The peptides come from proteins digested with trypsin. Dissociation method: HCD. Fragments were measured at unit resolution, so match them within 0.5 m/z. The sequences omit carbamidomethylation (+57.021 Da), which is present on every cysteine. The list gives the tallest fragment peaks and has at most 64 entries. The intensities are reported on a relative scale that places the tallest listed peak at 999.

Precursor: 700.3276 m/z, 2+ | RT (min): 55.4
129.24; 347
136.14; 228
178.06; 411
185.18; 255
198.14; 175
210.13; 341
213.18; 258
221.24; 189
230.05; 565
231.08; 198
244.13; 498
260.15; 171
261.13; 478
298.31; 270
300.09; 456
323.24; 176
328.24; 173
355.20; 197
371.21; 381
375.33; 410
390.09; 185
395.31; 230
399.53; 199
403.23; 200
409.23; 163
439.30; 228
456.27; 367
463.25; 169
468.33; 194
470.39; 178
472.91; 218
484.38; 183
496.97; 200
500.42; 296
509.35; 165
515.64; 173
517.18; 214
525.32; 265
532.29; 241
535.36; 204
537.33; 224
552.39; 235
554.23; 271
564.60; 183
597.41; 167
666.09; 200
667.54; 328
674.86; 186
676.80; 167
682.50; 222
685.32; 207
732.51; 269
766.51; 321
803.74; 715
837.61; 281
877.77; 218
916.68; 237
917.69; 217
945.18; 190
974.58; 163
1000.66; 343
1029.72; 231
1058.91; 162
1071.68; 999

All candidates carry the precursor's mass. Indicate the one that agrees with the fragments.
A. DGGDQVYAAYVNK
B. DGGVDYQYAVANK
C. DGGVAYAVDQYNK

Result: C, DGGVAYAVDQYNK.

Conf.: 99%
What each peak is: 129.24 -> y(1)-H2O | 136.14 -> imm Y | 230.05 -> b(3) | 261.13 -> y(2) | 535.36 -> y(4)-NH3 or a(6) | 552.39 -> y(4) | 667.54 -> y(5) | 766.51 -> y(6) | 837.61 -> y(7) | 1000.66 -> y(8) | 1071.68 -> y(9)